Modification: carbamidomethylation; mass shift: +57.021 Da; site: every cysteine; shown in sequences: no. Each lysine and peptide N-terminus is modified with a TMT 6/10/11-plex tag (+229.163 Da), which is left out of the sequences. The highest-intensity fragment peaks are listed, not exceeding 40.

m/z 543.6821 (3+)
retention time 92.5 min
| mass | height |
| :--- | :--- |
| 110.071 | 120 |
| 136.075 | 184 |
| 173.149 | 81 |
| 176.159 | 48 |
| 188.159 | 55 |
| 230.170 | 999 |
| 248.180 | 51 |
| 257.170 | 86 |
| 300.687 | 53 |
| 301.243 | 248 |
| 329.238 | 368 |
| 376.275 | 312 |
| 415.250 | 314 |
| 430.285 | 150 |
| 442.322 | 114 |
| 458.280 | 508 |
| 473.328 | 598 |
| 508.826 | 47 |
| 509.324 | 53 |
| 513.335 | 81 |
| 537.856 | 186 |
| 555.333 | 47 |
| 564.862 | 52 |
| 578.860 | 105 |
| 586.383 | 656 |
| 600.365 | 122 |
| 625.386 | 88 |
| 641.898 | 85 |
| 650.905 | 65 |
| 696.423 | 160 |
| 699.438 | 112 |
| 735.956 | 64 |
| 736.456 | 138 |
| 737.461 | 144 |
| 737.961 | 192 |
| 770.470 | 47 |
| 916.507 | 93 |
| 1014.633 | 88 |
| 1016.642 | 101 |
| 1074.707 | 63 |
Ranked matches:
1) VEPPFKPK | 99%
Modifications: only the fixed ones
Chemical formula: C70[13C]12H132N13[15N]3O17
Theoretical neutral mass: 1628.0270 Da
Error: -1.6 ppm
Matched intensity: 64%
Cleavages seen: 5 of 7
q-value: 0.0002
Order not fixed by the main ion series: P4-K6
Fragment annotation: 376.275: y1; 473.328: y2; 1074.707: y5; 537.856: y5++; 586.383: y6++; 650.905: y7++; 329.238: b1; 458.280: b2; 555.333: b3; 578.860: b6++; 641.898: y7-H2O++; 301.243: a1; 430.285: a2; 699.438: internal PPFK; 230.170: whole tag

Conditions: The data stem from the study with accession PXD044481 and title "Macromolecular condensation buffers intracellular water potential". Derived from Mus musculus. Sample conditions: material: primary lung fibroblasts; tmt channels: control, hypoosmotic, hyperosmotic, low temperature, high temperature (duplicates) mixed in one run. Digestion protease: trypsin. Spectra were recorded on Q Exactive using HCD fragmentation.